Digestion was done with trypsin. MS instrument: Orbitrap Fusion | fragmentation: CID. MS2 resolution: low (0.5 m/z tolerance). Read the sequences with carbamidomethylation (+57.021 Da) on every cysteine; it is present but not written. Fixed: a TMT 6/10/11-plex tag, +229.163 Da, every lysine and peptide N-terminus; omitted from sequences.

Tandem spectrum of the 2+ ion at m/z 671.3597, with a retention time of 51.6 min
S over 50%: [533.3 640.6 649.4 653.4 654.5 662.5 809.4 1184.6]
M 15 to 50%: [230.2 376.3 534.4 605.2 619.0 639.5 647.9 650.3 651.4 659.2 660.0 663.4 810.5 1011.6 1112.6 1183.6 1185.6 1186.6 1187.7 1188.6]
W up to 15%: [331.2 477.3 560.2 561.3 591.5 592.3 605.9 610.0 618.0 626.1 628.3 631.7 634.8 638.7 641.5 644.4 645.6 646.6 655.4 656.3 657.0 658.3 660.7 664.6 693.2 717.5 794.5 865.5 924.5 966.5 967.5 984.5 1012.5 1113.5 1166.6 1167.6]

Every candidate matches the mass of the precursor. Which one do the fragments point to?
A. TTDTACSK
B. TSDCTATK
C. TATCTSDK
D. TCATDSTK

Candidate B. Matched b and y ions per candidate: 5 for A, 12 for B, 5 for C and 7 for D.

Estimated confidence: 0.99
Assignments: b_1 331.2 | y_1 376.3 | y_2 477.3 | b_3 533.3 | b_3 M+1 534.4 | y_4 649.4 | y_4 M+1 650.3 | prec-H2O^2+ 662.5 | b_5 794.5 | y_5 809.4 | y_5 M+1 810.5 | b_6 865.5 | y_6 924.5 | b_7 966.5 | y_7 1011.6 | y_7 M+1 1012.5